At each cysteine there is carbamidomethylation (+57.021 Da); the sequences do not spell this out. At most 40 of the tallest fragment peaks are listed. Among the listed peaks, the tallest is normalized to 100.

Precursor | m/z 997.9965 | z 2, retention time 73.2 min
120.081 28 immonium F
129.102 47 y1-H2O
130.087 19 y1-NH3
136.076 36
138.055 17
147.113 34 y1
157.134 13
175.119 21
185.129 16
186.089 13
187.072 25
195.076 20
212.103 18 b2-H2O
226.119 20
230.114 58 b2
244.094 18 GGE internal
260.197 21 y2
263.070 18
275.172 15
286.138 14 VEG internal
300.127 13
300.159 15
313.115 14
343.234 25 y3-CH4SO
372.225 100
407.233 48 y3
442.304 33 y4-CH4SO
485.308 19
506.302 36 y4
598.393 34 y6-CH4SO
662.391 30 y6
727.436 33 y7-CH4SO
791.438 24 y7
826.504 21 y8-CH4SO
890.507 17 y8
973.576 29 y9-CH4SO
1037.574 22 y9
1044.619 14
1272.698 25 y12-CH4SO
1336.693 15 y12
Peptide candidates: {"TQGGESVNNAFVEGVVM(+15.99)IK": 0.99}
Modified residues: oxidation on M17
Elemental formula: C85H139N23O30S
Mass error: +0.3 ppm
Intensity explained: 62%
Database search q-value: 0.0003
Protein: Protein GrpE (grpE, Q73Q17)
Protein's organism: Treponema denticola

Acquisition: Taxonomy: Treponema denticola ATCC 35405. Conditions of this sample: strain: ATCC 35405. Proteins were subjected to digestion with trypsin. How were the spectra acquired? On Q Exactive, using HCD.